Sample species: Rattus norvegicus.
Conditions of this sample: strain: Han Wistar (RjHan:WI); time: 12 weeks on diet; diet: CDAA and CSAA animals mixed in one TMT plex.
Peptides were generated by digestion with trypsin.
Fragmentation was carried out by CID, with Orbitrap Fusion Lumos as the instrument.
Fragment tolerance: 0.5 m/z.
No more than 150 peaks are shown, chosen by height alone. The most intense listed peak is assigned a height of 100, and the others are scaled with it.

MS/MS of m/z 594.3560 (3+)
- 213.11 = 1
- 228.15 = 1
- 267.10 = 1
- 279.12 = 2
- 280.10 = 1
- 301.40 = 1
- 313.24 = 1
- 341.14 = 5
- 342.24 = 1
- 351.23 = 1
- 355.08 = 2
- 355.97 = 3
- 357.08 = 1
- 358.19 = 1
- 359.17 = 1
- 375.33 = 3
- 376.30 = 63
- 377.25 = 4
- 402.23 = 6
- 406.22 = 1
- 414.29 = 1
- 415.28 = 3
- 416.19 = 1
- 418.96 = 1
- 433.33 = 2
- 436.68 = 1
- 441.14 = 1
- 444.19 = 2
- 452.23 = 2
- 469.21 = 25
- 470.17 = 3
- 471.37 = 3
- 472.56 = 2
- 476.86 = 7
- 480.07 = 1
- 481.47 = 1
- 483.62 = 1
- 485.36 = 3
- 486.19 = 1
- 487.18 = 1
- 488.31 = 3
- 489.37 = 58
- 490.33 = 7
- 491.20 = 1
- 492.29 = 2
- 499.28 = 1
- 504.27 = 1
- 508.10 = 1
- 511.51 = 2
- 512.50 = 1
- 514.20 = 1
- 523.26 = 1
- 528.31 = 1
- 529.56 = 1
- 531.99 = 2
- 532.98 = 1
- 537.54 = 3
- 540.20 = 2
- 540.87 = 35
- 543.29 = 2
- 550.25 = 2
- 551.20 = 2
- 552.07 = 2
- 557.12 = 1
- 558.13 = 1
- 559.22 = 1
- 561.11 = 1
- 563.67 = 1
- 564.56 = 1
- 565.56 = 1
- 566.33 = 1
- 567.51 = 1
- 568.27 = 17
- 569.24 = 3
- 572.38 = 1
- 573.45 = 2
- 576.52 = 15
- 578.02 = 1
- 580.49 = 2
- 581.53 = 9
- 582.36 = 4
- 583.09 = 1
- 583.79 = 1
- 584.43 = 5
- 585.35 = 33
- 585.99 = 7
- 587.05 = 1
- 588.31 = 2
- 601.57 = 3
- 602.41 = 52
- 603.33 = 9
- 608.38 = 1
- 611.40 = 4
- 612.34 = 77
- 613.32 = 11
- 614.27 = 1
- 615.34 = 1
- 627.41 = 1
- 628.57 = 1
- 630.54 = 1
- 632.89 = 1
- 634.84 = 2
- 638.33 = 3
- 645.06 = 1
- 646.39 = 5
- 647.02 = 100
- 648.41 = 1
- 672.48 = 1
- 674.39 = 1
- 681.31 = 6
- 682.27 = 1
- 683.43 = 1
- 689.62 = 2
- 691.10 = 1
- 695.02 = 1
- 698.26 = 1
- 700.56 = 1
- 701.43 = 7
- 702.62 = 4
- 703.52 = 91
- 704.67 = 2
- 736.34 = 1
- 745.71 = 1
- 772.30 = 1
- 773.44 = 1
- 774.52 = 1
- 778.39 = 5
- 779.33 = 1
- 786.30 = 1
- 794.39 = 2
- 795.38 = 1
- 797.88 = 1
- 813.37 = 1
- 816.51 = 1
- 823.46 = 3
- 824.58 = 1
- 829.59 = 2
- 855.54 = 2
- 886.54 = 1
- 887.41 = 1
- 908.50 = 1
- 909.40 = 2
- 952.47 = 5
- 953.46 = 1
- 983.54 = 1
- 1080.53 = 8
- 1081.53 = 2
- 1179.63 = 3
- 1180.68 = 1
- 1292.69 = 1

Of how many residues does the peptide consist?
It has 12 residues.

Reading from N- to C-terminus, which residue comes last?
Lysine, symbol K.

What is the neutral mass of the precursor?
1780.046 Da, calculated as (m/z − 1.00728) × 3.

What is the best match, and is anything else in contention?
1. (tmt)-GDPIPNEQVLIK(tmt) [0.99]

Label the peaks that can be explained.
376.30: y1
489.37: y2
602.41: y3
701.43: y4
829.59: y5
415.28: y5 2+
585.35: y8 2+
402.23: b2
612.34: b4
823.46: b6
952.47: b7
476.86: b7 2+
1080.53: b8
540.87: b8 2+
1179.63: b9
647.02: b10 2+
703.52: b11 2+
576.52: y8-H2O 2+
581.53: b9-H2O 2+
377.25: y1 13C
490.33: y2 13C
603.33: y3 13C
613.32: b4 13C
702.62: y4 13C
824.58: b6 13C
953.46: b7 13C
1081.53: b8 13C
1180.68: b9 13C

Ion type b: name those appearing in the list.
b2, b4, b6, b7, b8, b9, b10 and b11.